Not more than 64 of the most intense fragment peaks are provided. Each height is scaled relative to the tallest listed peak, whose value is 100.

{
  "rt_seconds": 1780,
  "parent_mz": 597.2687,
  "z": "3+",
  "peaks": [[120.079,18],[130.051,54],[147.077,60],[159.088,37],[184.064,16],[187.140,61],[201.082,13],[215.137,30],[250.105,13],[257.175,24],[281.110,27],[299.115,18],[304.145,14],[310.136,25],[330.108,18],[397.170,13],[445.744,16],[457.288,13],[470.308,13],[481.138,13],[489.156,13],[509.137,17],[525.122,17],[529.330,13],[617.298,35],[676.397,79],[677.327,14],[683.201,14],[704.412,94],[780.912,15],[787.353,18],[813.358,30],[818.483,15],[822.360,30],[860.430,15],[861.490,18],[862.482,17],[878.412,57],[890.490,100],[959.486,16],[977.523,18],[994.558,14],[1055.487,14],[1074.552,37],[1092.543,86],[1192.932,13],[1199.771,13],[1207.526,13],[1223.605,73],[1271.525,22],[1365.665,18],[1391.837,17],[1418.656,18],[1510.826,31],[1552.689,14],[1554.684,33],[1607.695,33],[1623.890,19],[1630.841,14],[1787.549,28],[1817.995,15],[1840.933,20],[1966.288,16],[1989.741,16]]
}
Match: TLVRSFWSDMM[+15.9949]DSAQ
Estimated confidence: 75%
Lower-ranked matches: TLVRSFWSDM[+15.9949]MDSAQ (25%)
The site of the modification is ambiguous.
Protein match: Transmembrane protein 59 (TMEM59, Q9BXS4)
Protein positions: 145-159
Protein's organism: Homo sapiens
Ion assignments (top candidate): [(120.079, "F immonium"), (130.051, "y1-NH3"), (147.077, "y1"), (187.140, "a2"), (201.082, "y2-NH3"), (215.137, "b2"), (445.744, "b7 2+"), (470.308, "b4"), (481.138, "internal SDMM[+15.9949]"), (509.137, "internal DMM[+15.9949]D"), (704.412, "b6"), (813.358, "b14-H2O 2+"), (822.360, "b14 2+"), (862.482, "a7"), (890.490, "b7"), (959.486, "b8-H2O"), (977.523, "b8"), (1074.552, "b9-H2O"), (1092.543, "b9"), (1223.605, "b10"), (1554.684, "b13-H2O")]

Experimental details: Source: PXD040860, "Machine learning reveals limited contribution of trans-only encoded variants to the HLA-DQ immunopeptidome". Taxonomy: Homo sapiens. The sample: run type: fraction series; strain: IHW09013; material: HLA-homozygous B lymphoblastoid cells; medium: RPMI with 15% fetal bovine serum and sodium pyruvate; extract: HLA-DQ-bound peptides (SPVL3 antibody affinity eluate); fraction: RP-HPLC fraction 26. No digest: the peptides were measured without adding a protease. Spectrometer: TripleTOF 5600.